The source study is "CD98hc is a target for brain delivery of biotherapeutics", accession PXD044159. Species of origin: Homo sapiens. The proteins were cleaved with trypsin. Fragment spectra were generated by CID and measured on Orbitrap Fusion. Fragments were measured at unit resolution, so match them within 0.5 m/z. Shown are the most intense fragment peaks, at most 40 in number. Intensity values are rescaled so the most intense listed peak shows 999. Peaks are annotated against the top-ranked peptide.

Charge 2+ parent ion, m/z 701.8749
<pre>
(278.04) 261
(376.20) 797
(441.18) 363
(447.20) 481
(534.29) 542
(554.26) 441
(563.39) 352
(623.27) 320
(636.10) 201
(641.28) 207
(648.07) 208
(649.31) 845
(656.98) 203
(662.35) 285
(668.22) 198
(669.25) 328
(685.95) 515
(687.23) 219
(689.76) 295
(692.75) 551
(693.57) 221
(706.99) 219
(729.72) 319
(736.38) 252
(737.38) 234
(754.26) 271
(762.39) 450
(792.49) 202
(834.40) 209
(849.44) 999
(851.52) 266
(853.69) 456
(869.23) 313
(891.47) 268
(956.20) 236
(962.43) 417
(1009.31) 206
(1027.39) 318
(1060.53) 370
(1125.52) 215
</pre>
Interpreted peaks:
  376.20 y1
  447.20 y2
  534.29 y3
  649.31 y4
  762.39 y5
  849.44 y6
  962.43 y7
  1125.52 y8
  563.39 y8(2+)
  278.04 b2
  441.18 b3
  554.26 b4
  641.28 b5
  754.26 b6
  869.23 b7
  1027.39 b9
  736.38 b6-H2O
  1009.31 b9-H2O
  692.75 precursor-H2O(2+)
Suggested sequence: YNYLSLDSAK(tmt)
Conf.: 99%
PTMs: a TMT 6/10/11-plex tag on K10 | Calculated monoisotopic mass: 1401.7343 Da | Precursor error: +0.7 ppm | Matched intensity: 59% | Bonds covered: 8 of 9 | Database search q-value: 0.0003 | From protein: Unconventional myosin-Ib (MYO1B, O43795) | Observed mass: 1401.735 Da | Order not shown by the fragments: Y1-N2